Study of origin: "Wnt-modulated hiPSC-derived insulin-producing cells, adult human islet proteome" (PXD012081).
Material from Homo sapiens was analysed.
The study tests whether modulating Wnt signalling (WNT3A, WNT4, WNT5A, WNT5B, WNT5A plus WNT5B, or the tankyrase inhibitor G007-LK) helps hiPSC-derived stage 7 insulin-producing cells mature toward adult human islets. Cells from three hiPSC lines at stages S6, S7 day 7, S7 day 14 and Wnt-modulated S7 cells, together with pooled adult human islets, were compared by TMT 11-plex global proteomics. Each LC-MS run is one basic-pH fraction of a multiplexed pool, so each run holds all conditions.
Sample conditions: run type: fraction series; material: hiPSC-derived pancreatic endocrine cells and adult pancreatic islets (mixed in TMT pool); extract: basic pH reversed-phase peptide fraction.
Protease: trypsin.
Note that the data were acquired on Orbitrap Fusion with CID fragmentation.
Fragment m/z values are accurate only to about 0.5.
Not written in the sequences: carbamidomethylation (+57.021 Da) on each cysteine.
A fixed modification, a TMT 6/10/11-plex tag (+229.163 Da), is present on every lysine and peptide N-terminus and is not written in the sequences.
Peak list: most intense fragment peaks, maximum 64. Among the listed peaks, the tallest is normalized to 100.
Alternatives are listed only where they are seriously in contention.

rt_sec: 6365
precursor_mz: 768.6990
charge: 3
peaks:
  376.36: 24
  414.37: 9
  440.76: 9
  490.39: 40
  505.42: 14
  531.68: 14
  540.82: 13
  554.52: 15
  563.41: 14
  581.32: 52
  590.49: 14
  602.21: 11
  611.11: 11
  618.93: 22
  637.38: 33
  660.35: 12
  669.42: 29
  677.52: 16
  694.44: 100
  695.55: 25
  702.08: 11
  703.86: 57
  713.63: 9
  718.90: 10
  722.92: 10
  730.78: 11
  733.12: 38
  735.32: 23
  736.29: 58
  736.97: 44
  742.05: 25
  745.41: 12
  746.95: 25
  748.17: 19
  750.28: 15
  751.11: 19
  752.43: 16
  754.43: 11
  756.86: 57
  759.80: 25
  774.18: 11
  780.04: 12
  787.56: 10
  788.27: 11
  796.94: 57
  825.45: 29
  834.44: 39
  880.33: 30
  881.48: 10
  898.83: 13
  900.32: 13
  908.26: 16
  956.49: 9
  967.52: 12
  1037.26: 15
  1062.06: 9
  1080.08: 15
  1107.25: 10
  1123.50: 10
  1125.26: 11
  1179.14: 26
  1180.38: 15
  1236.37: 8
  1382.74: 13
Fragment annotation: 376.36 is y1 | 490.39 is y2 | 637.38 is y3 | 694.44 is y4 | 880.33 is y5 | 440.76 is y5^2 | 967.52 is y6 | 563.41 is y8^2 | 1382.74 is y11 | 602.21 is b3 | 590.49 is b8^2 | 1236.37 is b9 | 618.93 is b9^2 | 669.42 is b10^2 | 834.44 is b13^2 | 908.26 is b14^2 | 745.41 is b4-17 | 581.32 is b8-18^2 | 660.35 is b10-18^2 | 703.86 is b11-18^2 | 796.94 is b12-18^2 | 825.45 is b13-18^2 | 695.55 is y4 13C | 881.48 is y5 13C
Leading candidate: QEDCCGTVGTSWGFNK
Confidence: near certain, 99%
Competing matches: none close
Molecular formula: C92[13C]8H152N24[15N]2O32S2 | Calculated mass: 2303.0716 Da | Precursor mass error: +1.5 ppm | Matched intensity: 49% | Backbone bonds with an ion: 10 of 15